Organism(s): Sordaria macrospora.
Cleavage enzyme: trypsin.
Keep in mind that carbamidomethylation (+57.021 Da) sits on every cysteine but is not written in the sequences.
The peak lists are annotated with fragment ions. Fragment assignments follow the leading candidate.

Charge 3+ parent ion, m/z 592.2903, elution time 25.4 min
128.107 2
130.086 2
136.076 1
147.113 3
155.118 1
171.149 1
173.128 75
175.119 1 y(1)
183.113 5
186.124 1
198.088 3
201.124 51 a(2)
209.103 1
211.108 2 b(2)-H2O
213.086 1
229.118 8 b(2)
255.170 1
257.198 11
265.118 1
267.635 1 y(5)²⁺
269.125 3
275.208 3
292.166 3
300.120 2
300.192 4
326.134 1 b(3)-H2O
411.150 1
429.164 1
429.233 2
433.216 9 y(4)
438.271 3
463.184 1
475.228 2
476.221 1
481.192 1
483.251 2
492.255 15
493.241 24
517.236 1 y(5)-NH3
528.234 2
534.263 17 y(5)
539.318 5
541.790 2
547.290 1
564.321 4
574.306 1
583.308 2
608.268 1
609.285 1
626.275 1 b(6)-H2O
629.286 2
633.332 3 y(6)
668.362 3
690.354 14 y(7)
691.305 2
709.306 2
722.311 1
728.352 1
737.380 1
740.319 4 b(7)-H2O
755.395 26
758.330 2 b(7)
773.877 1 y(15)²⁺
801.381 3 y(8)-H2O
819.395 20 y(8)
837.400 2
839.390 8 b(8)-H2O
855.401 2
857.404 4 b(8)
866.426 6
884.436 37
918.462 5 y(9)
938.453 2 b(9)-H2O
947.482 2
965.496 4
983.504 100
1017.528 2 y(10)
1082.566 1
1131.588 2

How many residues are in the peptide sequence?
17 residues long.

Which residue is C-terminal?
Arginine (R).

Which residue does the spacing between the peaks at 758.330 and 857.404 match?
The difference is 99.074, which corresponds to valine (V), residue mass 99.068.

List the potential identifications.
EVDDGKNVVEGVTGNSR
Match confidence: very strong, 99%

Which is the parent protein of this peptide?
ABC transporter domain-containing protein (SMACR_04489, A0A8S8ZZH6), residues 226 to 242.

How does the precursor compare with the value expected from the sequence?
The m/z calculates to 592.2904, so the error is -0.1 ppm.